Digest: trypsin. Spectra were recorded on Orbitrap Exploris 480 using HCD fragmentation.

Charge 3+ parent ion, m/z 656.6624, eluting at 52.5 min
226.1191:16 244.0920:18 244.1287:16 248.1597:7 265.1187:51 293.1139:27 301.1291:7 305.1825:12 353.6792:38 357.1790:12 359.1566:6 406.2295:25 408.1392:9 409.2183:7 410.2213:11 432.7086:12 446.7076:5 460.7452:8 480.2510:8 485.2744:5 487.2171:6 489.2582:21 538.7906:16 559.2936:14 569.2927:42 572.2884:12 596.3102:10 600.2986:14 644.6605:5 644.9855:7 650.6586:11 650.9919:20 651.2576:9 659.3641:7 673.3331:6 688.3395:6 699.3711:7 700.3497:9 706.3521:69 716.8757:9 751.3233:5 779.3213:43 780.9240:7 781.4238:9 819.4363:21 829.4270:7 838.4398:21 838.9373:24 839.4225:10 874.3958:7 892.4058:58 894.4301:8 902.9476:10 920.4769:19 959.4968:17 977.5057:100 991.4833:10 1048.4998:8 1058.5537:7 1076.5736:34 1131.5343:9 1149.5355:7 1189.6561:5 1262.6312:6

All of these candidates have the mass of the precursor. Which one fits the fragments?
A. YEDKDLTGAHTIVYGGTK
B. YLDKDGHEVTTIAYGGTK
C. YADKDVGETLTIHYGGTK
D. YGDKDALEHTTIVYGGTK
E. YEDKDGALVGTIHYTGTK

Option E: YEDKDGALVGTIHYTGTK. How many b and y ions does each candidate match? 10 for A, 4 for B, 3 for C, 7 for D and 31 for E.

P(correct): 0.99
Marked peaks:
- 977.5057: y9+
- 706.3521: y6+
- 892.4058: b8+
- 265.1187: a2+
- 779.3213: b7+
- 569.2927: y5+
- 353.6792: y6++
- 1076.5736: y10+
- 293.1139: b2+
- 406.2295: y4+
- 838.9373: y16++ isotope
- 489.2582: y9++
- 819.4363: y7+
- 838.4398: y16++
- 650.9919: p-NH3+++
- 920.4769: y8+
- 244.0920: internal DGA
- 959.4968: y9-H2O+
- 244.1287: internal DK
- 538.7906: y10++
- 559.2936: y16+++
- 357.1790: internal DGAL
- 305.1825: y3+
- 650.6586: p-H2O+++
- 410.2213: y7++
- 991.4833: b9+
- 902.9476: y17++
- 1131.5343: b11-H2O+
- 716.8757: y14++
- 651.2576: b5+
- 781.4238: y15++ isotope
- 700.3497: b13++
- 408.1392: b3+
- 480.2510: y9-H2O++
- 460.7452: y8++
- 1048.4998: b10+
- 1058.5537: y10-H2O+
- 659.3641: y13++
- 248.1597: y2+
- 301.1291: internal HY
- 780.9240: y15++
- 829.4270: y16-H2O++
- 1149.5355: b11+
- 874.3958: b8-H2O+
- 409.2183: internal GTIH
- 688.3395: y6-H2O+
- 1262.6312: b12+
- 359.1566: internal DKD
- 446.7076: b8++
- 1189.6561: y11+
- 751.3233: a7+